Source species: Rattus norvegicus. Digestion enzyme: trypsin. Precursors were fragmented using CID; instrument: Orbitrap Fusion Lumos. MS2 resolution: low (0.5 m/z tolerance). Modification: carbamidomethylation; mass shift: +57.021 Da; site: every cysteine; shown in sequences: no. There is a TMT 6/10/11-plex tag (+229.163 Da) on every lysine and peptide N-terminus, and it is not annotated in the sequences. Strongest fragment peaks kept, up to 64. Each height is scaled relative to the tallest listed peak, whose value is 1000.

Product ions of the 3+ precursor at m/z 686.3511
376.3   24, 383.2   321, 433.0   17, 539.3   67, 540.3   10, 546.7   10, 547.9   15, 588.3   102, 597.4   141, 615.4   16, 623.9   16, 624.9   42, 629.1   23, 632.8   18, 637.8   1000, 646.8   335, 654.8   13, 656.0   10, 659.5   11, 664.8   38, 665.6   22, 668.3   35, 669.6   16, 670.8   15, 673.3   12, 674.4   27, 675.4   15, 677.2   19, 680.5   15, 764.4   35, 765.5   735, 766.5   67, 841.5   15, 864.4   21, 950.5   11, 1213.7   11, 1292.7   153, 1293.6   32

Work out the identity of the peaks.
376.3 → y1+ +K
539.3 → y2+ +Y
668.3 → y3+ +E
765.5 → y4+ +P
383.2 → y4++
1292.7 → b9+
646.8 → b9++
637.8 → b9-H2O++
588.3 → b8-H2O++ or y8-H2O++
597.4 → y8++ or b8++
540.3 → y2+ isotope
766.5 → y4+ isotope
1293.6 → b9+ isotope

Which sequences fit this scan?
VCM[+15.9949]DLNNTVPEYK
Reliability: 99%
Competing matches: none

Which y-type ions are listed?
y1, y2, y3 and y4.

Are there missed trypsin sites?
Missed sites: 0.

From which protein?
Guanine deaminase (Gda, Q9WTT6), residues 169 to 181.